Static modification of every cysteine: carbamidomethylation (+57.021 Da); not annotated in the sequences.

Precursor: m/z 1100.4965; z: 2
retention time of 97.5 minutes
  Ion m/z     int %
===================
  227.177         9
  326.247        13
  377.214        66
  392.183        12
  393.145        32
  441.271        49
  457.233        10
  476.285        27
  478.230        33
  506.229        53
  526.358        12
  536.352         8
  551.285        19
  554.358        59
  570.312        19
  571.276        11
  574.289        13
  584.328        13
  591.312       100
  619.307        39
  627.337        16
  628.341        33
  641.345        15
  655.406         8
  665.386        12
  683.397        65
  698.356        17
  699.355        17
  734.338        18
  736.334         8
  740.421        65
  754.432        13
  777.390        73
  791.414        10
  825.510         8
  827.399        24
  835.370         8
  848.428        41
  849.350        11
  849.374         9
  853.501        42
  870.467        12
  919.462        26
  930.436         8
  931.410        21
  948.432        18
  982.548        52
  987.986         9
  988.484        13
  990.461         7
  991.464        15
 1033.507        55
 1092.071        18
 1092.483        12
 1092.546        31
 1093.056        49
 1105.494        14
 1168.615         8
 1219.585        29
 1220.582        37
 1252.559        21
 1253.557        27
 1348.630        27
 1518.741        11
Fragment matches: y4 at 551.285, y5 at 698.356, y6 at 827.399, y7 at 990.461, y8 at 1105.494, y9 at 1252.559, b3 at 393.145, b4 at 506.229, b5 at 619.307, b6 at 734.338, b7 at 849.374, b8 at 948.432, b8-H2O at 930.436, b8-NH3 at 931.410, a4 at 478.230, y9 isotope at 1253.557
Candidate: YDNLLDDVFDYEFFQEK
ID confidence: confident
Runners-up: none
Modified residues: none
Cleavages seen: 11 of 16
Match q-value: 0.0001

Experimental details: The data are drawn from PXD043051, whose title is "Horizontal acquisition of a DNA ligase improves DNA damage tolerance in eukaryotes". Taxonomy: Adineta vaga. Recorded for this sample: material: whole animal soluble protein extract. Cleavage enzyme: trypsin. MS/MS acquired on timsTOF Pro.